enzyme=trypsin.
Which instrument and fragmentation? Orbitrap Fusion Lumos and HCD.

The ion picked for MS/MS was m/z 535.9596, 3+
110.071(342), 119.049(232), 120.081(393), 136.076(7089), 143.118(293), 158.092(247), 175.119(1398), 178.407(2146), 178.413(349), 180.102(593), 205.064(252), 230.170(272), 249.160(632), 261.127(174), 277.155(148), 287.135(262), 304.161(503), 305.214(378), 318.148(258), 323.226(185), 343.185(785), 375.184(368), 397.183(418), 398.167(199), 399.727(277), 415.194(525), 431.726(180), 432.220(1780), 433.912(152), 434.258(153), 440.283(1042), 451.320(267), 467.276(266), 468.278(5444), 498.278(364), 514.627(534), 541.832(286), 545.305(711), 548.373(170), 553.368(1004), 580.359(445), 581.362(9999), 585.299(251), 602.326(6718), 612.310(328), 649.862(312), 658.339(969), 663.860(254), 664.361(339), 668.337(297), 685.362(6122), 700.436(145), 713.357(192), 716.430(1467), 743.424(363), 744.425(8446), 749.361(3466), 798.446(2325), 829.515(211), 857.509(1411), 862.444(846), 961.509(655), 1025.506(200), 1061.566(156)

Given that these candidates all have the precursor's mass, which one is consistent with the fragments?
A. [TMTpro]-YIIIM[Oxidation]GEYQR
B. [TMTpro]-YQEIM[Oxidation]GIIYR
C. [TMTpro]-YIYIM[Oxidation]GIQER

C, namely [TMTpro]-YIYIM[Oxidation]GIQER. Matched fragment ions of the b and y series: 4 for A, 2 for B and 15 for C.

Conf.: 99%
Fragment matches: 175.119 [y1], 304.161 [y2], 432.220 [y3], 545.305 [y4], 602.326 [y5], 749.361 [y6], 375.184 [y6++], 862.444 [y7], 431.726 [y7++], 1025.506 [y8], 468.278 [b1], 581.362 [b2], 744.425 [b3], 857.509 [b4], 1061.566 [b6], 158.092 [y1-NH3], 287.135 [y2-NH3], 415.194 [y3-NH3], 585.299 [y5-NH3], 685.362 [y6-CH4SO], 343.185 [y6-CH4SO++], 798.446 [y7-CH4SO], 399.727 [y7-CH4SO++], 961.509 [y8-CH4SO], 440.283 [a1], 553.368 [a2], 716.430 [a3], 829.515 [a4], 514.627 [p-CH4SO+++], 205.064 [int. M[Oxidation]G], 249.160 [int. IY-CO], 261.127 [int. IM[Oxidation]], 277.155 [int. IY], 318.148 [int. IM[Oxidation]G], 136.076 [imm. Y], 305.214 [cleaved tag]